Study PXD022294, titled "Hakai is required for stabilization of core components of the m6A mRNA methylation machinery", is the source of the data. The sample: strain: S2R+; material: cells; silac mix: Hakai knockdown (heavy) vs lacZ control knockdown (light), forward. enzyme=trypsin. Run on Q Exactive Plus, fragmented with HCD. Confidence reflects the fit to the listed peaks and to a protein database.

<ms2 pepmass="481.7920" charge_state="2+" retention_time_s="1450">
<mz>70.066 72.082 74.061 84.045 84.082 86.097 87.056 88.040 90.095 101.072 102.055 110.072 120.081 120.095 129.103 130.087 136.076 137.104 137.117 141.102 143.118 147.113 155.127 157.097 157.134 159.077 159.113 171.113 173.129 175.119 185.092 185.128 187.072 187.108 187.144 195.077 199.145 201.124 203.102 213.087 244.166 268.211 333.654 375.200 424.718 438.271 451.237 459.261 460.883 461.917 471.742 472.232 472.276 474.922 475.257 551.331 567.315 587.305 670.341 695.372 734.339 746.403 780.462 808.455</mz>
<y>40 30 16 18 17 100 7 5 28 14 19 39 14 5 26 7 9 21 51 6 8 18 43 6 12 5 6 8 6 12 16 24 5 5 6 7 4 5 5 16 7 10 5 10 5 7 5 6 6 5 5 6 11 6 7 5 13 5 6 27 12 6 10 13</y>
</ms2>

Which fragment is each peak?
155.127: y1 +K[+8.0142], 268.211: y2 +I, 438.271: b4, 567.315: b5 +E, 695.372: b6 +Q, 808.455: b7 +I, 137.117: y1-H2O, 780.462: a7, 84.045: Imm-E-H2O, 86.097: Imm-L/I, 101.072: Imm-Q, 102.055: Imm-E

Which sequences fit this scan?
R[+10.0083]SALEQIK[+8.0142] (98%)